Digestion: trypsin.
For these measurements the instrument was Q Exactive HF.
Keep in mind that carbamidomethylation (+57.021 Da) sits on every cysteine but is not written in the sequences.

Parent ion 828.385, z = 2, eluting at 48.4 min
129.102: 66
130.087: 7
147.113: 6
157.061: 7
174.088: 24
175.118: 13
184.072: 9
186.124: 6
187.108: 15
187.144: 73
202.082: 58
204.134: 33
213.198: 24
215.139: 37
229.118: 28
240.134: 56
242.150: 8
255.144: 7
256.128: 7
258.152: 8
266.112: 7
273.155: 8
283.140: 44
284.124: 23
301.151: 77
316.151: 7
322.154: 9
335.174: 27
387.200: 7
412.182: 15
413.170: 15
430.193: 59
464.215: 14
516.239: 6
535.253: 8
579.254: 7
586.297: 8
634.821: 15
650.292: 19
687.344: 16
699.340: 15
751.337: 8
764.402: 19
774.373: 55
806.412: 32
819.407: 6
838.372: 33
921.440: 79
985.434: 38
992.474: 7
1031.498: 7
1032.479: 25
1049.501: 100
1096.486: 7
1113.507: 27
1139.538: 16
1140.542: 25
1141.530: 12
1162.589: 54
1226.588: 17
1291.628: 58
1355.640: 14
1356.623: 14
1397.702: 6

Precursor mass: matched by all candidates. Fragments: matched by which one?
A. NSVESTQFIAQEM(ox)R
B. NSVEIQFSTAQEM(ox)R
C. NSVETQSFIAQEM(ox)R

(B)

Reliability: 0.99
Fragment matches:
175.118,y1 +R
322.154,y2 +M(ox)
579.254,y4 +QE
650.292,y5 +A
751.337,y6 +T
838.372,y7 +S
985.434,y8 +F
1113.507,y9 +Q
1226.588,y10 +I
1355.640,y11 +E
202.082,b2 +NS
301.151,b3 +V
430.193,b4 +E
387.200,y3-CH4SO
586.297,y5-CH4SO
687.344,y6-CH4SO
774.373,y7-CH4SO
921.440,y8-CH4SO
1049.501,y9-CH4SO
1096.486,y9-NH3
1162.589,y10-CH4SO
1291.628,y11-CH4SO
184.072,b2-H2O
283.140,b3-H2O
284.124,b3-NH3
412.182,b4-H2O
413.170,b4-NH3
174.088,a2
273.155,a3
316.151,internal SVE
464.215,internal QFST